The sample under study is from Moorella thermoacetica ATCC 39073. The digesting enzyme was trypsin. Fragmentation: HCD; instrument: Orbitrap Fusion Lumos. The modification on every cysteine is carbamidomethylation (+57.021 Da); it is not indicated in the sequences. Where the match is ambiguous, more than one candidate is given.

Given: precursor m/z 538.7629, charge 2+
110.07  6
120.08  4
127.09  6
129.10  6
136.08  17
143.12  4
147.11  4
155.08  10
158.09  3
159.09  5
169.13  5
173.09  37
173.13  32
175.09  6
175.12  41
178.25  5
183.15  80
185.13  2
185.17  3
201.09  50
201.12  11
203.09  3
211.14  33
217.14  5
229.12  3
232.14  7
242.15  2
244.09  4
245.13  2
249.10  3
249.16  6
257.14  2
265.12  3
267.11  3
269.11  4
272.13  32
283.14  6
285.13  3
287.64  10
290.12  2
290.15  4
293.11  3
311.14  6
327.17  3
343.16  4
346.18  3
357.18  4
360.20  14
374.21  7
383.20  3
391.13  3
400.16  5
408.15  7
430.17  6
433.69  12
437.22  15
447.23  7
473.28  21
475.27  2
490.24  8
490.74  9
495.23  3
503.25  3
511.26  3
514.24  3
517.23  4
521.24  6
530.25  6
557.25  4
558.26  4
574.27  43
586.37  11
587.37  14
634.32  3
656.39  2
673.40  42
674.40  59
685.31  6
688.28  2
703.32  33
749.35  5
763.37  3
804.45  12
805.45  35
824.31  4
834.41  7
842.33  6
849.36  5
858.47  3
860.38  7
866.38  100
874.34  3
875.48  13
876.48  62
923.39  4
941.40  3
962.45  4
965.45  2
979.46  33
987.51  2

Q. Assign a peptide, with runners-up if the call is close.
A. PLYEHFDR
How sure: secure, 99%
Next best: -

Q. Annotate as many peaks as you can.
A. 866.38 = y6+; 183.15 = a2+; 574.27 = y4+; 175.12 = y1+; 703.32 = y5+; 979.46 = y7+; 211.14 = b2+; 136.08 = immonium Y; 437.22 = y3+; 433.69 = y6++; 287.64 = y4++; 490.74 = y7++ iso1; 490.24 = y7++; 374.21 = b3+; 110.07 = immonium H; 530.25 = precursor-NH3++; 685.31 = y5-H2O+; 400.16 = int(HFD); 849.36 = y6-NH3+; 120.08 = immonium F; 290.15 = y2+; 557.25 = y4-NH3+; 343.16 = y5-H2O++; 962.45 = y7-NH3+; 503.25 = b4+; 285.13 = int(HF); 293.11 = int(YE); 158.09 = y1-NH3+; 267.11 = int(EH); 249.10 = int(EH-H2O); 265.12 = int(YE-CO); 257.14 = int(HF-CO)

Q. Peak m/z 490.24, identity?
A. Ion y7++ is the peak at m/z 490.24: the last 7 residues (LYEHFDR), charge 2+.

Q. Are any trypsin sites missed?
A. No missed cleavages.

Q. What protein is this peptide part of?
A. 5-hydroxybenzimidazole synthase BzaA (bzaA, Q2RHR4), residues 203 to 210; number of other genes with the same peptide: 1.

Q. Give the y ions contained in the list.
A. y1, y2, y3, y4, y5, y6 and y7.